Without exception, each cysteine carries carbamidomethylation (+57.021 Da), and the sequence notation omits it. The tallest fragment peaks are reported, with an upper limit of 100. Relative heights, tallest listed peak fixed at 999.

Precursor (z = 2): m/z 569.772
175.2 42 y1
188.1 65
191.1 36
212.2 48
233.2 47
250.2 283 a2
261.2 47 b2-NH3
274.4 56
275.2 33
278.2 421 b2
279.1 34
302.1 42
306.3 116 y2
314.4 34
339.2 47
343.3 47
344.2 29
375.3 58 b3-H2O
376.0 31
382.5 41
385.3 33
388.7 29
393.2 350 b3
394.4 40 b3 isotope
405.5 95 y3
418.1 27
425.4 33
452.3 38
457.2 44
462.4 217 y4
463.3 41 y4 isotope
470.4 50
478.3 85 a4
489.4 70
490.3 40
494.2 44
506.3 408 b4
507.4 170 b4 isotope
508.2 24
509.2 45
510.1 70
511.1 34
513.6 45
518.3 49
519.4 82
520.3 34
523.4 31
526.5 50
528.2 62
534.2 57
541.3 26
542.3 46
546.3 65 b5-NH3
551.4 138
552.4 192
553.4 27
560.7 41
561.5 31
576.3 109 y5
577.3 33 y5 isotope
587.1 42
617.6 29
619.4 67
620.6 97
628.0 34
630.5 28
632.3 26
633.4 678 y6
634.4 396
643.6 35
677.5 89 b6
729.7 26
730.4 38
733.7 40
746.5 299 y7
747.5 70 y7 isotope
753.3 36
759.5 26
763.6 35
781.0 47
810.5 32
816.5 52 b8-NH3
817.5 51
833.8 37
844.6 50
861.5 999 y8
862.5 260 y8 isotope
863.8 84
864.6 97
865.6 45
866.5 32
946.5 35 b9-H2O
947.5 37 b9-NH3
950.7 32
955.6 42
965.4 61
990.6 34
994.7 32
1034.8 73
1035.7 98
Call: NYDLGNGVMR (99%)
Mods: none; Calculated monoisotopic mass: 1137.5237 Da; Matched intensity: 57%; Backbone bonds with an ion: 8 of 9; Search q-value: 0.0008; Observed mass: 1137.529 Da; Order not shown by the fragments: N1-Y2

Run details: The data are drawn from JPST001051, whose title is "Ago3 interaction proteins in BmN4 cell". The sample derives from Bombyx mori. Conditions of this sample: strain: BmN4; material: cell lysate; extract: anti-Ago3 immunoprecipitate. The proteins had been digested by trypsin. The peptide ions were fragmented by CID; the mass spectrometer was LTQ Orbitrap Velos. Fragment tolerance: 0.5 m/z.